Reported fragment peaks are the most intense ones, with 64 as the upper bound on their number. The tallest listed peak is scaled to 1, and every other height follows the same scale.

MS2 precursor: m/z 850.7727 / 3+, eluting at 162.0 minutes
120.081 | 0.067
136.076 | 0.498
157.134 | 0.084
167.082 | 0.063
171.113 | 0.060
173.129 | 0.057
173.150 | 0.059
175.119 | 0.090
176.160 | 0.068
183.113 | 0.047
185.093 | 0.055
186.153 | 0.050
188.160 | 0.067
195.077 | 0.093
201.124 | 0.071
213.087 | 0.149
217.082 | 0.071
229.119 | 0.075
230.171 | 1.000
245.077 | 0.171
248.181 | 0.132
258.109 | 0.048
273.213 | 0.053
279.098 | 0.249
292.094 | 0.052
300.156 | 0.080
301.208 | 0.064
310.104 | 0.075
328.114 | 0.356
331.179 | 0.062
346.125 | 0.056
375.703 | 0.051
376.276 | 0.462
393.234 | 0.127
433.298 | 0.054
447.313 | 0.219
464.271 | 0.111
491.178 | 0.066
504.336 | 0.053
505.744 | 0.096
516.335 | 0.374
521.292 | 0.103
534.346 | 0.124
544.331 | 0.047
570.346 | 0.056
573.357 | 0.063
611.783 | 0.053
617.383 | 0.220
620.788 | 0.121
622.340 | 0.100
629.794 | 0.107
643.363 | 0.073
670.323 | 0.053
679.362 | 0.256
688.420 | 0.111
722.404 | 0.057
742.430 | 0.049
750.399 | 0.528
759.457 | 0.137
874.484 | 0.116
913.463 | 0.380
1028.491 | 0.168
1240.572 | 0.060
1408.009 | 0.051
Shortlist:
1. [TMT6plex]-YAGTGAYDETVAAIDAAM[Oxidation]SAK[TMT6plex] | highly likely
Chemical formula: C105[13C]8H178N24[15N]2O38S | Precursor mass error: +9.3 ppm | Explained intensity: 74% | Cleavages seen: 11 of 20 | Source protein: Uncharacterized protein (EMIHUDRAFT_432160, R1EJE6) | Taxon: Emiliania huxleyi | Order not fixed by the main ion series: E9-M18
Identified fragments: 136.076 immonium Y | 171.113 internal-VA | 173.129 internal-TV-CO | 183.113 internal-TV-H2O | 201.124 internal-TV | 217.082 internal-DE-CO | 229.119 internal-ID | 230.171 cleaved tag | 245.077 internal-DE | 258.109 internal-DAA | 279.098 internal-YD | 300.156 internal-AID | 328.114 internal-DET-H2O | 346.125 internal-DET | 376.276 y1 | 393.234 b1 | 447.313 y2 | 464.271 b2 | 516.335 y3-H2O | 521.292 b3 | 534.346 y3 | 617.383 y4-CH4SO | 622.340 b4 | 679.362 b5 | 688.420 y5-CH4SO | 722.404 a6 | 750.399 b6 | 759.457 y6-CH4SO | 874.484 y7-CH4SO | 913.463 b7 | 1028.491 b8 | 1240.572 b10-H2O

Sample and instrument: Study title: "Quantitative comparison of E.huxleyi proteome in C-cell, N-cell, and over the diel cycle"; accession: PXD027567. The sample originates from Emiliania huxleyi. The proteins had been digested by trypsin. Peptides were fragmented with HCD and the spectra were recorded on Q Exactive HF.